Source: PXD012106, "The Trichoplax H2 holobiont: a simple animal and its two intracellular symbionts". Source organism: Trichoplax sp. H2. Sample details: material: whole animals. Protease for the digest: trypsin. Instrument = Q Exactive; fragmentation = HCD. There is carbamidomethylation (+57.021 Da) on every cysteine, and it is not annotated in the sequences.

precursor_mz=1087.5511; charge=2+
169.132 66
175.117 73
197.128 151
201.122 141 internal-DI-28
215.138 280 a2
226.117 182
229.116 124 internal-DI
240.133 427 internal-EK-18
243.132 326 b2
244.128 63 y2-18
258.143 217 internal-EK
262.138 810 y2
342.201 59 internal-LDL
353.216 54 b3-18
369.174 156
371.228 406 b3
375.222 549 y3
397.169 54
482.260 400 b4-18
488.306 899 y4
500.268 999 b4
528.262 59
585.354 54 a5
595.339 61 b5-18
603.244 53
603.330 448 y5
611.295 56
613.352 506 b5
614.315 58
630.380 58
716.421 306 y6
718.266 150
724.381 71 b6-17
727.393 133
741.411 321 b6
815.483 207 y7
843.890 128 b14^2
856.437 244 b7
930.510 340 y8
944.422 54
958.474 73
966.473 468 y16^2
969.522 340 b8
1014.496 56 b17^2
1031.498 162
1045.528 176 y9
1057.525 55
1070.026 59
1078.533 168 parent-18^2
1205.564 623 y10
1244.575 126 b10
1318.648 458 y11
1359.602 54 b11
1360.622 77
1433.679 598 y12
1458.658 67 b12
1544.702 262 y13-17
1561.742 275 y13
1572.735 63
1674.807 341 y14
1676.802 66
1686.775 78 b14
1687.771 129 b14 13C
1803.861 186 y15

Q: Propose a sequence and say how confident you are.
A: IEKELQDICDDVLDLLDK
Confidence: secure

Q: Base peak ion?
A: Ion: b4. m/z: 500.268. Corresponds to the first 4 residues (IEKE), charge 1+.

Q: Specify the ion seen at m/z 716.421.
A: The identity of the m/z 716.421 peak is y6: the last 6 residues (LDLLDK), charge 1+.